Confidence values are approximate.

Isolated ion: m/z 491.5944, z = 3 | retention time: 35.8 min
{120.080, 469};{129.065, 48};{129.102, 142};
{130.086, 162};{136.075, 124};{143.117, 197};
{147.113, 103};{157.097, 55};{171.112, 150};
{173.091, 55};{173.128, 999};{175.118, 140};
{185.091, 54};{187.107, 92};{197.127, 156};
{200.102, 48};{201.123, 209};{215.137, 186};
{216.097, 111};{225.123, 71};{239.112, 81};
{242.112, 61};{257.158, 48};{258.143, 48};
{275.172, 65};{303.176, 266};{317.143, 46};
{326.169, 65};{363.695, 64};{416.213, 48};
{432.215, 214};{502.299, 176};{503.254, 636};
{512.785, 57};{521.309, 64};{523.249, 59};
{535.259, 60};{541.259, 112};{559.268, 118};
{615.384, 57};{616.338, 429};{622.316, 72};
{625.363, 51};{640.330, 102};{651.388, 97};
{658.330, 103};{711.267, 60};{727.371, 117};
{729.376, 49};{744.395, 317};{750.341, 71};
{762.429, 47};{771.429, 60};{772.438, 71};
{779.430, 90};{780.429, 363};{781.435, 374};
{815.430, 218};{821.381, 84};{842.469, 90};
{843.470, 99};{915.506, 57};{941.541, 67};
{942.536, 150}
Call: ELTSQVAQIAEQR
Match probability: 99%
Competing matches: none
Mods: none | Molecular formula: C61H105N19O23 | Calculated monoisotopic mass: 1471.7631 Da | Error: -1.2 ppm | Share of listed intensity explained: 37% | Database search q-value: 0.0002 | Protein's organism: Caenorhabditis elegans | Neutral mass: 1471.761 Da | Residues the ladder does not order: E1-Q5
Peak assignments: 175.12 y1 | 215.14 a2 | 225.12 b2-H2O | 303.18 y2 | 317.14 internal TSQ | 326.17 b3-H2O | 363.70 y6-H2O²⁺ | 416.21 internal TSQV | 432.22 y3 | 503.25 y4 | 512.79 y9-H2O²⁺ | 541.26 b5-H2O | 559.27 b5 | 616.34 y5 | 640.33 b6-H2O | 658.33 b6 | 727.37 y6-NH3 | 729.38 b7 | 744.40 y6 | 815.43 y7

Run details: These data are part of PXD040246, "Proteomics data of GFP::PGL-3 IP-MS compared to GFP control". Sample source (organism): Caenorhabditis elegans. Sample conditions: material: embryos; treatment: heat stress (26 °C); extract: GFP-Trap immunoprecipitation. enzyme=trypsin. Instrument: Orbitrap Exploris 480, HCD.